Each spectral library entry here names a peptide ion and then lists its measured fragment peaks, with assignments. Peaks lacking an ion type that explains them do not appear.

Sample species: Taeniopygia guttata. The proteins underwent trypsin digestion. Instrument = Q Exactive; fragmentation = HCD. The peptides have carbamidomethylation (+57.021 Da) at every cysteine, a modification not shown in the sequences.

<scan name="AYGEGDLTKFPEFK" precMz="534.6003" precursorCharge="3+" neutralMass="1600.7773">
<m_z>120.0809 129.1024 130.0864 136.0757 147.1128 159.0760 187.0712 207.1127 235.1067 294.1813 520.2763 667.3424 795.4427 896.4850</m_z>
<relInt>28 23 11 100 19 8 10 46 6 20 13 7 5 7</relInt>
<label>"immonium F" "y1-H2O" "y1-NH3" "immonium Y" "y1" "GE-CO internal" "GE internal" "a2" "b2" "y2" "y4" "y5" "y6" "y7"</label>
</scan>
Assignment confidence: 0.99

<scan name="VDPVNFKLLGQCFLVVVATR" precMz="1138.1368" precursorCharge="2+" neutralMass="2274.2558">
<m_z>169.1331 175.1189 197.1285 262.1180 311.1714 312.1531 347.2029 446.2718 458.2410 525.2668 545.3431 586.3365 672.3346 699.4203 913.5129 1026.5977 1031.0884 1064.5939 1192.6504 1249.6711 1362.7552 1475.8408</m_z>
<relInt>10 17 11 10 30 13 23 17 14 10 18 17 20 15 20 15 29 21 16 100 61 59</relInt>
<label>"PV-CO internal" "y1" "PV internal" "NF internal" "PVN internal" "b3" "y3" "y4" "PVNF internal" "b5" "y5" "PVNFK internal" "b6" "PVNFKL internal" "b8" "b9" "y18++" "y9" "y10" "y11" "y12" "y13"</label>
</scan>
Assignment confidence: 0.99

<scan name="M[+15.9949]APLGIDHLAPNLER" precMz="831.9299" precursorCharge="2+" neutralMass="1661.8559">
<m_z>155.0814 175.1189 191.0845 219.0789 268.1648 628.3406 699.3812 722.9000 812.4575 949.5153 1064.5458 1234.6659 1444.7814</m_z>
<relInt>19 100 41 23 21 54 42 52 24 37 33 27 19</relInt>
<label>"b2-CH4SO" "y1" "a2" "b2" "PLG internal" "y5" "y6" "y13++" "y7" "y8" "y9" "y11" "y13"</label>
</scan>
Assignment confidence: 0.90

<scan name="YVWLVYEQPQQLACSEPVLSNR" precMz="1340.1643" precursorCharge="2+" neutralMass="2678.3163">
<m_z>235.1434 263.1392 272.1758 286.1549 289.1615 300.1707 354.1777 376.1893 399.2386 421.1697 449.2180 489.2783 534.3104 562.3020 633.3797 661.3702 685.3992 814.4435 824.4334 901.4730 953.4801 1081.5371</m_z>
<relInt>13 26 15 10 14 25 10 36 31 10 81 30 17 68 10 37 100 33 11 32 13 11</relInt>
<label>"a2" "b2" "WL-CO internal" "VW internal" "y2" "WL internal" "QPQ internal" "y3" "VWL internal" "YEQ internal" "b3" "y4" "a4" "b4" "a5" "b5" "y6" "y7" "b6" "y8" "b7" "b8"</label>
</scan>
Assignment confidence: 0.99

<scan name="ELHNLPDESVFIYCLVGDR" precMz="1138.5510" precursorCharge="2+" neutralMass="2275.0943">
<m_z>175.1191 228.1337 252.1088 362.1818 365.1924 380.1931 466.2410 476.2256 494.2357 579.3246 589.3098 590.2998 607.3196 719.3471 882.4146 995.4957 1017.4912 1129.5514 1142.5690 1241.6356 1328.6649 1457.7054 1572.7373 1669.7897 1782.8756 1896.9224</m_z>
<relInt>15 4 15 10 10 29 5 19 38 13 13 5 35 6 10 6 10 6 11 5 9 12 5 100 17 16</relInt>
<label>"y1" "NL internal" "HN internal" "b3-H2O" "LHN internal" "b3" "a4" "b4-H2O" "b4" "a5" "b5-H2O" "b5-NH3" "b5" "y6" "y7" "y8" "y17++" "parent-H2O++" "y9" "y10" "y11" "y12" "y13" "y14" "y15" "y16"</label>
</scan>
Assignment confidence: 0.99